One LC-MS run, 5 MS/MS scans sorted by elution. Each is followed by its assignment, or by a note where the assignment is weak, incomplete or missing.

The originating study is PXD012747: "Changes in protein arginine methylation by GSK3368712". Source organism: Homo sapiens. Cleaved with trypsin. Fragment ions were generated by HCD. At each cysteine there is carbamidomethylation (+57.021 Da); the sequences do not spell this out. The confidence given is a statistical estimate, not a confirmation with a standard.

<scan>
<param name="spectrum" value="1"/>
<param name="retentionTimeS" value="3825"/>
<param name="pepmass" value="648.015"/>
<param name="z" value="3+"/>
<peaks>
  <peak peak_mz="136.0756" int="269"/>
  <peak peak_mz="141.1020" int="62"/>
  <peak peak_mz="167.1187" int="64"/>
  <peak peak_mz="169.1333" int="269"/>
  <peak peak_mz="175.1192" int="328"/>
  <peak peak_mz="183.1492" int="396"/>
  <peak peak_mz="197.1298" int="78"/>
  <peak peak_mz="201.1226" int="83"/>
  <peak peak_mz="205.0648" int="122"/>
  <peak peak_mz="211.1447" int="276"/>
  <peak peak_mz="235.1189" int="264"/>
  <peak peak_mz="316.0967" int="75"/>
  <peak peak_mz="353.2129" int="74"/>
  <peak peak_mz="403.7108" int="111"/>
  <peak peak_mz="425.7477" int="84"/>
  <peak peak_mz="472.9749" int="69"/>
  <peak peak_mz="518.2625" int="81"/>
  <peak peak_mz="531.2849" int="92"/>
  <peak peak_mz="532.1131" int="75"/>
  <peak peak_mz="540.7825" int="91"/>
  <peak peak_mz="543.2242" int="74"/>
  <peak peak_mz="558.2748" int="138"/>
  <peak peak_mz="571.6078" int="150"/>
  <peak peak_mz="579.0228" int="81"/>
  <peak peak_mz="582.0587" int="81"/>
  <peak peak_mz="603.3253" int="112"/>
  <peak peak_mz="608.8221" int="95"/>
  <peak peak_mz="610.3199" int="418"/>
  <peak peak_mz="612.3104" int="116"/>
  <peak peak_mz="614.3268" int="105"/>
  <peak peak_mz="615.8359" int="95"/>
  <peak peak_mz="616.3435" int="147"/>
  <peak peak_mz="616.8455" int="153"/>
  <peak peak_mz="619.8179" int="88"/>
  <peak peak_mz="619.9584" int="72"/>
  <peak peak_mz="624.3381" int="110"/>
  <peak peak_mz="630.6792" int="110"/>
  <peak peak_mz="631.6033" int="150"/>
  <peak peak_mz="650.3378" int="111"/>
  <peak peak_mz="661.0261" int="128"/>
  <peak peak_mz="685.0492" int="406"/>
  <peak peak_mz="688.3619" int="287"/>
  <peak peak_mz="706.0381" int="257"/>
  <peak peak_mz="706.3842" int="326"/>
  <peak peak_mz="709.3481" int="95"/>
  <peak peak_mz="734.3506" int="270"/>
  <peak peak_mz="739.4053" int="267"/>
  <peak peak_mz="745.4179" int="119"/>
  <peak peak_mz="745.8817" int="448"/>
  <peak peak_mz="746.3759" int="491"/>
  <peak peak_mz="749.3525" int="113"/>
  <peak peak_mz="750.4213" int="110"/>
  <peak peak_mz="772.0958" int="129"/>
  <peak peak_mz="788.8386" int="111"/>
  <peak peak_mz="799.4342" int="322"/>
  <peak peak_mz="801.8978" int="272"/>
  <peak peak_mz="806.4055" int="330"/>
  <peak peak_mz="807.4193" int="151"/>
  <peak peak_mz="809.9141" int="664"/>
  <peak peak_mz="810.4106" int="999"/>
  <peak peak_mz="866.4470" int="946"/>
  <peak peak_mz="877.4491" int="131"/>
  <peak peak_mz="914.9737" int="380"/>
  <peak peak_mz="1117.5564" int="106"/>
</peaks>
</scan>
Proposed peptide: LPLQDQWR(+28.03)APPPPQDR (confidence 85%); else anything else (confidence 15%)
Interpreted peaks: y13++ isotope at 810.4106, y14++ at 866.4470, y13++ at 809.9141, y12++ at 745.8817, y15+++ at 610.3199, a2+ at 183.1492, y15++ at 914.9737, y7+ at 806.4055, y1+ at 175.1192, y11++ at 688.3619, b2+ at 211.1447, y8+ at 877.4491, y5+ at 612.3104, y7++ at 403.7108, y10++ at 624.3381, b10-NH3++ at 608.8221

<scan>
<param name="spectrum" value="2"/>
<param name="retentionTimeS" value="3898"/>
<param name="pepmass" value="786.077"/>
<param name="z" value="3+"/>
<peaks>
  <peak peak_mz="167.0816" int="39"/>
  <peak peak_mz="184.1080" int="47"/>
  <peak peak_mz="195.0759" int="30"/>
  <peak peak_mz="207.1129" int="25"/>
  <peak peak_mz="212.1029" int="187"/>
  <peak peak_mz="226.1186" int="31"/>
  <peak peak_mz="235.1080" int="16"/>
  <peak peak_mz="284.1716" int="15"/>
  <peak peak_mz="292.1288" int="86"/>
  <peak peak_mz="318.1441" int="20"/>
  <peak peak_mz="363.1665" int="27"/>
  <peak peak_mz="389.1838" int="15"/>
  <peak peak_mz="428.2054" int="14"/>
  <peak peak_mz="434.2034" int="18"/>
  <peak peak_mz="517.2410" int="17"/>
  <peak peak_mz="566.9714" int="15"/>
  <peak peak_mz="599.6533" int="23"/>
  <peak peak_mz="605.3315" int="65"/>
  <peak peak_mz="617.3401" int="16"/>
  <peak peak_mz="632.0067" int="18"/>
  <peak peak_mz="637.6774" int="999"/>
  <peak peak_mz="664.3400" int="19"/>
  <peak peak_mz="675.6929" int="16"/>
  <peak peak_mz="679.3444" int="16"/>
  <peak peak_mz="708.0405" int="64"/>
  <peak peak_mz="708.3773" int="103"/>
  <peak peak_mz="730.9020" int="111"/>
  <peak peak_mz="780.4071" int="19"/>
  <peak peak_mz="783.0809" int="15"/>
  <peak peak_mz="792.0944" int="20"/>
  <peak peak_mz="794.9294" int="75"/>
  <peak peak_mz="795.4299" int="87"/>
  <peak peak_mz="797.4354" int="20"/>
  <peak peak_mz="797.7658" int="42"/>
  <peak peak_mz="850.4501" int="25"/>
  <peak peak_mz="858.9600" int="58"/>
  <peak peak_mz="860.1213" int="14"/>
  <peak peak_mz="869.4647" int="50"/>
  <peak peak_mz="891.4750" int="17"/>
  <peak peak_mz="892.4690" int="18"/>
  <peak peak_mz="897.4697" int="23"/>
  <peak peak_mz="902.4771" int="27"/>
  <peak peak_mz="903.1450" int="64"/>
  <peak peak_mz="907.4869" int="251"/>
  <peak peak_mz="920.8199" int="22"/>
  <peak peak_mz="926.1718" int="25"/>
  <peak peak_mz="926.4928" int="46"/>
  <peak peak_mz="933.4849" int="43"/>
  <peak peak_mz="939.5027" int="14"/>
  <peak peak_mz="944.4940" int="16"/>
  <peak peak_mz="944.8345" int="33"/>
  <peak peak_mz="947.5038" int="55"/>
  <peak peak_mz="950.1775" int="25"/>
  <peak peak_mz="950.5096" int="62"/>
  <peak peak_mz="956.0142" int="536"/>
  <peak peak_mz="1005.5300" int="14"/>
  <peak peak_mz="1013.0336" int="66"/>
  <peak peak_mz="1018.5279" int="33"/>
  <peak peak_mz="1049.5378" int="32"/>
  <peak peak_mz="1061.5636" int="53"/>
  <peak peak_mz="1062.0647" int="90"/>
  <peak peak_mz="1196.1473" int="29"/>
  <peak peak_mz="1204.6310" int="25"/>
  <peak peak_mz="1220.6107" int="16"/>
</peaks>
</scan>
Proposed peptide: FSPNPPQQGAVR(+28.03)PQTLNFSSR (confidence 40%); else anything else (confidence 60%)
Interpreted peaks: y17++ at 956.0142, y16++ at 907.4869, y13++ at 730.9020, y19+++ isotope at 708.3773, y19++ isotope at 1062.0647, y14++ isotope at 795.4299, y14++ at 794.9294, y18++ at 1013.0336, y19+++ at 708.0405, y15++ at 858.9600, y17-NH3++ at 947.5038, y19++ at 1061.5636, y9+ at 1049.5378, y15-NH3++ at 850.4501, a2+ at 207.1129, prec-NH3+++ at 780.4071, b2+ at 235.1080, y10++ at 617.3401, y18+++ at 675.6929

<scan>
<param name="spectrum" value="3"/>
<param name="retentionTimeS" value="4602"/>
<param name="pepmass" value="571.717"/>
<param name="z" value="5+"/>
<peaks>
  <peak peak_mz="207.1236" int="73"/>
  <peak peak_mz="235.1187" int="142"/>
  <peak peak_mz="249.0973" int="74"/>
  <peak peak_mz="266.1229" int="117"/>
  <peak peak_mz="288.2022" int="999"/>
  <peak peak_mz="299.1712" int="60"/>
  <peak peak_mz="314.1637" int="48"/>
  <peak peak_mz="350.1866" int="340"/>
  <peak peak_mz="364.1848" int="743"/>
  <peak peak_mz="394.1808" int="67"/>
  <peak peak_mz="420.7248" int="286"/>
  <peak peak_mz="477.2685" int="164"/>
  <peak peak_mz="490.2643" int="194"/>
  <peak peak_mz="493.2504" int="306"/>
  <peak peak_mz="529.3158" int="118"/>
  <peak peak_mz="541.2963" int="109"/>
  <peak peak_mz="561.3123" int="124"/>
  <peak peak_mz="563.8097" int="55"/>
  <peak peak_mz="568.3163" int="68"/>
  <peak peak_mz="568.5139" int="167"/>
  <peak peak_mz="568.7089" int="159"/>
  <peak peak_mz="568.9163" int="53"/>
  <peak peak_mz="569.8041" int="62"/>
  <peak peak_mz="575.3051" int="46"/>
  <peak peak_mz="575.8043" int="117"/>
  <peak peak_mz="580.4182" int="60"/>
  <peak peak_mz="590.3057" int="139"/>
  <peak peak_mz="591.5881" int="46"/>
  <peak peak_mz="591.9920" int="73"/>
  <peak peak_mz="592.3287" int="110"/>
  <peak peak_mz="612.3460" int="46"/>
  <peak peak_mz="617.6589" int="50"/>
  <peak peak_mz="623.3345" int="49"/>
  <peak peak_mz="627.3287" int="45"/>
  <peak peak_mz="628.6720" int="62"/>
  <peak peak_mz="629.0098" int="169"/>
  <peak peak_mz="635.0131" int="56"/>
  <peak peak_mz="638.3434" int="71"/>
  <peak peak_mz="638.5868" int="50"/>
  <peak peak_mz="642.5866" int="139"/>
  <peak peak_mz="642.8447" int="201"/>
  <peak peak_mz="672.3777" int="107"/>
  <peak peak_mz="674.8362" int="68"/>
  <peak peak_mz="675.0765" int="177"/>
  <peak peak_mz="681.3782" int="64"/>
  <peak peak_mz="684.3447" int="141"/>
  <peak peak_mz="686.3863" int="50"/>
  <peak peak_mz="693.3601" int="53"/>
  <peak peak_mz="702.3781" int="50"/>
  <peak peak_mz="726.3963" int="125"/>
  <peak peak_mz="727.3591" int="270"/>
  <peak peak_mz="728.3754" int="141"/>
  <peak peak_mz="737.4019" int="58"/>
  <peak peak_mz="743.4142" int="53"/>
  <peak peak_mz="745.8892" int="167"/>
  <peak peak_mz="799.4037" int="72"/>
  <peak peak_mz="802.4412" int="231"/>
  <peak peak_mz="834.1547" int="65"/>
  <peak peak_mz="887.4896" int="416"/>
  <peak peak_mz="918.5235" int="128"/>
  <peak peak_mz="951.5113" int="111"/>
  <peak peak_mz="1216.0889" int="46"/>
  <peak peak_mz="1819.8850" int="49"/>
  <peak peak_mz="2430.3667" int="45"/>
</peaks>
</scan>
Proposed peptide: no confident match

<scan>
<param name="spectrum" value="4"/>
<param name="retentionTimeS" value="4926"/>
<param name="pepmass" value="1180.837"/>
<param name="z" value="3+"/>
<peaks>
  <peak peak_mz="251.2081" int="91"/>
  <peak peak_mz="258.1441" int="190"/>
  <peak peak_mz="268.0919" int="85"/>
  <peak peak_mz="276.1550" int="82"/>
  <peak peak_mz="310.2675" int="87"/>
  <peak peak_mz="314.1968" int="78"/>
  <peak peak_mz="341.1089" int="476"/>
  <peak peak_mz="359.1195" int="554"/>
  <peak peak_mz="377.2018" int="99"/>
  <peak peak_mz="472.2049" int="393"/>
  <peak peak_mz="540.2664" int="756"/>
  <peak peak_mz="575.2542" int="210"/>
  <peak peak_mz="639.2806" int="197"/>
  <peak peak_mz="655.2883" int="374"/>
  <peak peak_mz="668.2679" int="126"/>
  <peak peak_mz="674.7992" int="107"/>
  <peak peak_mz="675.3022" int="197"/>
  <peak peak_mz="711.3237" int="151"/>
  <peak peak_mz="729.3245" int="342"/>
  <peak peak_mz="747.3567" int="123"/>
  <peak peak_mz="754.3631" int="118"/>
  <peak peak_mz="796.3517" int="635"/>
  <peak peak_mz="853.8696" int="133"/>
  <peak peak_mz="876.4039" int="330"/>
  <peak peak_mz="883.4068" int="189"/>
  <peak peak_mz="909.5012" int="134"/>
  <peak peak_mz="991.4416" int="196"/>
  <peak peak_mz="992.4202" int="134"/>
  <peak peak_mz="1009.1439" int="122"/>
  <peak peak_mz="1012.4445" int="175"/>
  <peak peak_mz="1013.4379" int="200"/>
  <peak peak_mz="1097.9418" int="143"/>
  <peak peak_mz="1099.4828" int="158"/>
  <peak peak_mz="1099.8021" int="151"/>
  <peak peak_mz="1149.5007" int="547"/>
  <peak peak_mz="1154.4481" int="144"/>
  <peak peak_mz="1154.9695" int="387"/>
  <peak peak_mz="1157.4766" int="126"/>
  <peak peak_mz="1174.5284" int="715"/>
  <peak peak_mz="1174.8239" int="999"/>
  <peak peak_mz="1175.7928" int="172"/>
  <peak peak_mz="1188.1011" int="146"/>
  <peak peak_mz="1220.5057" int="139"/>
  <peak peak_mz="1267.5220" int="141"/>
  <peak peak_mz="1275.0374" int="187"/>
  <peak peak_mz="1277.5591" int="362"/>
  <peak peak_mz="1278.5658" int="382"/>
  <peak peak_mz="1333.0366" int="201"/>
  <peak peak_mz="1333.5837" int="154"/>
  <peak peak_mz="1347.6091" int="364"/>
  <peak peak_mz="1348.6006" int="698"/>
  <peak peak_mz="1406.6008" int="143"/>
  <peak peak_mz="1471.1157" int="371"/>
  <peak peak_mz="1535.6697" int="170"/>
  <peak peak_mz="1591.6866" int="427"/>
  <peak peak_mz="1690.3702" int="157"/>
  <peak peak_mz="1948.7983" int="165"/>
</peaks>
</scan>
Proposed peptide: EDNLKEFDQLDQENDDGWAGAHEEVDYTEK selected as M+1 (confidence 70%); else EDNLKEFDQLDQEN(+0.98)DDGWAGAHEEVDYTEK (confidence 15%); else EDNLKEFDQLDQ(+0.98)ENDDGWAGAHEEVDYTEK (confidence 5%)
Interpreted peaks (best match): prec-NH3+++ at 1174.8239, y4+ at 540.2664, y12+ at 1348.6006, y14++ at 796.3517, b3+ at 359.1195, y9+ at 1149.5007, b3-H2O+ at 341.1089, y14+ at 1591.6866, b4+ at 472.2049, y11+ isotope at 1278.5658, y5+ at 655.2883, b11+ at 1347.6091, y11+ at 1277.5591, b12-H2O++ at 729.3245, b7+ at 876.4039, y9++ at 575.2542, y11++ at 639.2806, y12++ isotope at 675.3022, b8+ at 991.4416, y2-H2O+ at 258.1441, y7+ at 883.4068, y22++ at 1275.0374, y8+ at 1012.4445, b16+ at 1948.7983, b6-H2O+ at 711.3237, y20++ at 1154.4481, y15++ at 853.8696, y6+ at 754.3631, y12++ at 674.7992, y3+ at 377.2018, y2+ at 276.1550

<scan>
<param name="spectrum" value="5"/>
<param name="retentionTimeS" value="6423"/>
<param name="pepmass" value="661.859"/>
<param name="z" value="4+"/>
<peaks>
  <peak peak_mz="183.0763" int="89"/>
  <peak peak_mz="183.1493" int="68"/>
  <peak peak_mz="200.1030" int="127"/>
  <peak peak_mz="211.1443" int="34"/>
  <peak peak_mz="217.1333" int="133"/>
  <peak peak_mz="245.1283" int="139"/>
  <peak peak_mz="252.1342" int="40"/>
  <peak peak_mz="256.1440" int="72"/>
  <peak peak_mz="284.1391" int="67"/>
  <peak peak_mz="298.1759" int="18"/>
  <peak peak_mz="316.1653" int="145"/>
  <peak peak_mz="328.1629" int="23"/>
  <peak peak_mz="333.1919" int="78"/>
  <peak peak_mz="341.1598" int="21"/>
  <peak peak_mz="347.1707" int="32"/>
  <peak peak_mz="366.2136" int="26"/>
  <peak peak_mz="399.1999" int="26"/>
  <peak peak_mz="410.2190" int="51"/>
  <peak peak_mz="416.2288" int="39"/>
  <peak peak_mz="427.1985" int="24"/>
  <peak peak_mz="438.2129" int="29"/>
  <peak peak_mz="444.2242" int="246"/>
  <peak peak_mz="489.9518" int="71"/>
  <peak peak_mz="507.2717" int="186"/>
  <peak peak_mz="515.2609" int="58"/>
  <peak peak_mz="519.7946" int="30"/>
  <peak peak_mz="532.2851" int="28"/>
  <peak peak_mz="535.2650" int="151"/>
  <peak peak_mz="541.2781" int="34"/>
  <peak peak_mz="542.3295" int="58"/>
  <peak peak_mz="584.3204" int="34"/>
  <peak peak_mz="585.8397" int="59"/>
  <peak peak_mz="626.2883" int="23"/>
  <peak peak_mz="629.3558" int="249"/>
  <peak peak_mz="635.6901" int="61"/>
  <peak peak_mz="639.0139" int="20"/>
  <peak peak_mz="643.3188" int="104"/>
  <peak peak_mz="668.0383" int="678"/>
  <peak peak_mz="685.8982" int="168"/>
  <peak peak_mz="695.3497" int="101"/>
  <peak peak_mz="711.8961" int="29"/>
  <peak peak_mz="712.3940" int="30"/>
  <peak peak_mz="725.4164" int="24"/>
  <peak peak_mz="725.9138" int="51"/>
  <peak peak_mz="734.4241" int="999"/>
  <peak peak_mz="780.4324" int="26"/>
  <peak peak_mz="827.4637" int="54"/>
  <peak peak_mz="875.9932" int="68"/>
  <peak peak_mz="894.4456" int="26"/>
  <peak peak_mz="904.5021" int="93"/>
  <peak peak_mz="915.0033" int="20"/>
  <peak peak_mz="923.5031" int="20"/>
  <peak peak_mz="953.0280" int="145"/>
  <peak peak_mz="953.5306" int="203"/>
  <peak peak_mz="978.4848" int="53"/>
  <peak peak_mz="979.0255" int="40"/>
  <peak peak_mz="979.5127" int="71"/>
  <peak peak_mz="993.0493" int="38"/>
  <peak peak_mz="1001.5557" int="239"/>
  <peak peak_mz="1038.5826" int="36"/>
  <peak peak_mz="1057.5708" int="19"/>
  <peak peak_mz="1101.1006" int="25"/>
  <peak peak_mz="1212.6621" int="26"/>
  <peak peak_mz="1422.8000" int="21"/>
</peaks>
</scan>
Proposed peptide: AQPFAQPPGPWPLSSPGPR(+28.03)LVFNR (confidence 70%); else AQPFAQPPGPWPLSSPGPRLVFNR(+28.03) (confidence 5%); else anything else (confidence 25%)
Interpreted peaks (best match): y13++ at 734.4241, y18+++ at 668.0383, y11++ at 629.3558, b4+ at 444.2242, y18++ at 1001.5557, y17++ isotope at 953.5306, y12++ at 685.8982, int(PPGPW) at 535.2650, int(PFA) at 316.1653, y17++ at 953.0280, int(PF) at 245.1283, int(PF-CO) at 217.1333, b2+ at 200.1030, b6+ at 643.3188, y16++ at 904.5021, b2-NH3+ at 183.0763, int(PW-CO) at 256.1440, y13+++ at 489.9518, y15++ at 875.9932, int(PL-CO) at 183.1493, int(PW) at 284.1391, y17+++ at 635.6901, y10++ at 585.8397, b5+ at 515.2609, y9++ at 542.3295, y14++ at 827.4637, y13-NH3++ at 725.9138, int(PPG) at 252.1342, a4+ at 416.2288, y18-NH3++ at 993.0493, int(PFAQP) at 541.2781, int(PL) at 211.1443, int(FAQ) at 347.1707, int(PGPW) at 438.2129, b9+ at 894.4456, y20++ at 1101.1006, b4-NH3+ at 427.1985, y13-H2O++ at 725.4164, b6-NH3+ at 626.2883, int(GPW) at 341.1598, int(PLS) at 298.1759